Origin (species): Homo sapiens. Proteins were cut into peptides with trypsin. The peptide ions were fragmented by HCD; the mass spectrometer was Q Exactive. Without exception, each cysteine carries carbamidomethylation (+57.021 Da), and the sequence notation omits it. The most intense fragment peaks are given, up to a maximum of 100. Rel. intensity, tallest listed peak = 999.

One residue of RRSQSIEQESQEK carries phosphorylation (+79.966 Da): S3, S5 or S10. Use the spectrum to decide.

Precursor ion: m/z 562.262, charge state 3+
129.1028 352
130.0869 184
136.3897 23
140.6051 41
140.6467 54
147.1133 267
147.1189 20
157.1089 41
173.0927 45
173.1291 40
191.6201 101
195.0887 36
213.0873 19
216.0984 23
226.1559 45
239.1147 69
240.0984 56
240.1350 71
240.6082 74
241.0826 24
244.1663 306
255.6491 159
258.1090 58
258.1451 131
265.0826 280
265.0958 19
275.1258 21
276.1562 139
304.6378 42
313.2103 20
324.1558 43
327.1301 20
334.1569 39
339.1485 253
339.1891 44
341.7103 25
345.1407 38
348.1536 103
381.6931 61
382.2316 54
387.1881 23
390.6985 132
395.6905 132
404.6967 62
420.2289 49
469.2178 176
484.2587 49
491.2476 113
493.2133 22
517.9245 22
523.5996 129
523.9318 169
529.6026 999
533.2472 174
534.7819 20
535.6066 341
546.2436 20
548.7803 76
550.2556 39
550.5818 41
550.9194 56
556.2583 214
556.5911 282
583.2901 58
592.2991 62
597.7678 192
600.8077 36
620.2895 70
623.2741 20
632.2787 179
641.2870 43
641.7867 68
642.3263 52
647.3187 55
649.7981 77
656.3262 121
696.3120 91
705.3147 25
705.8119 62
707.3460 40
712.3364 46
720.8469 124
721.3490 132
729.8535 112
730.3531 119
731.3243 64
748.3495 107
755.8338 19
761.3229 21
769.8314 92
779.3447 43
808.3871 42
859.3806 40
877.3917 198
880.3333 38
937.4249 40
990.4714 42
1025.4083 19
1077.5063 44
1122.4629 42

It sits on S3: RRS[Phospho]QSIEQESQEK. S3 accounts for b3++ at 240.6082, b4++ at 304.6378 and y9+ at 1077.5063, which S5 cannot do. Putting the modification on S3 matches b7++ at 469.2178, b9++ at 597.7678 and y7+ at 877.3917; putting it on S10 does not.

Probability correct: 0.99
Ion assignments:
* 129.1028 = y1-H2O+
* 130.0869 = y1-NH3+
* 147.1133 = y1+
* 157.1089 = b2++
* 191.6201 = b3-H3PO4++
* 216.0984 = internal QS
* 240.0984 = internal EQ-H2O
* 240.6082 = b3++
* 255.6491 = b4-H3PO4++
* 258.1090 = internal EQ
* 258.1451 = y2-H2O+
* 276.1562 = y2+
* 304.6378 = b4++
* 313.2103 = b2+
* 327.1301 = internal QES-H2O
* 339.1485 = b5-H2O++
* 345.1407 = internal QES
* 348.1536 = b5++
* 382.2316 = b3-H3PO4+
* 387.1881 = y3-NH3+
* 395.6905 = b6-H2O++
* 404.6967 = b6++
* 420.2289 = b7-H3PO4++
* 469.2178 = b7++
* 484.2587 = b8-H3PO4++
* 491.2476 = y4+
* 529.6026 = p-H3PO4+++
* 533.2472 = b8++
* 548.7803 = b9-H3PO4++
* 556.2583 = p-H2O+++
* 556.5911 = p-NH3+++
* 592.2991 = b10-H3PO4++
* 597.7678 = b9++
* 620.2895 = y5+
* 632.2787 = b10-H2O++
* 641.2870 = b10++
* 656.3262 = b11-H3PO4++
* 696.3120 = b11-H2O++
* 705.3147 = b11++
* 720.8469 = b12-H3PO4++
* 721.3490 = b12-H3PO4++ 13C
* 731.3243 = y6-NH3+
* 748.3495 = y6+
* 755.8338 = y12-H2O++
* 761.3229 = b12-NH3++
* 769.8314 = b12++
* 808.3871 = b6+
* 859.3806 = y7-H2O+
* 877.3917 = y7+
* 937.4249 = b7+
* 990.4714 = y8+
* 1077.5063 = y9+